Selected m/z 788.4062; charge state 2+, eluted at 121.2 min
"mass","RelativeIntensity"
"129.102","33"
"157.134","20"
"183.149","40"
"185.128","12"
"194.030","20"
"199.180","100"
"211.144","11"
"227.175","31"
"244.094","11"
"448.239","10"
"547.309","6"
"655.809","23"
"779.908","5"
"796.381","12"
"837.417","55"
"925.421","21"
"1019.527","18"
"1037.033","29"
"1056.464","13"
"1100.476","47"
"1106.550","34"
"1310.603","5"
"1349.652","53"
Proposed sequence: LIDQSTQ[+0.9840]EIVETAK
Chance of being right: 85%
Mods: deamidation on Q7; Calculated mass: 1574.8039 Da; Mass error: -3.9 ppm; Matched intensity: 49%; Bonds covered: 5 of 13; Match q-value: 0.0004; Protein match: Small ribosomal subunit protein uS10 (rpsJ, Q88QN6); Position in protein: 17-30; Neutral mass: 1574.798 Da
Fragment annotation:
m/z 129.102: y1-18
m/z 199.180: a2
m/z 227.175: b2
m/z 244.094: DQ internal
m/z 448.239: y4
m/z 547.309: y5
m/z 779.908: parent-17^2
m/z 1019.527: y9
m/z 1106.550: y10
m/z 1349.652: y12

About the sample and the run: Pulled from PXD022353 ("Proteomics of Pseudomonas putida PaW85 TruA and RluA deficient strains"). Sample from Pseudomonas putida KT2440. Experimental condition: strain: PaW85 (KT2440 isogenic); material: whole cells; genotype: truA deletion; medium: M9 glucose + casamino acids; time: mid-log phase. Proteins were subjected to digestion with trypsin. Spectra were acquired on LTQ Orbitrap XL.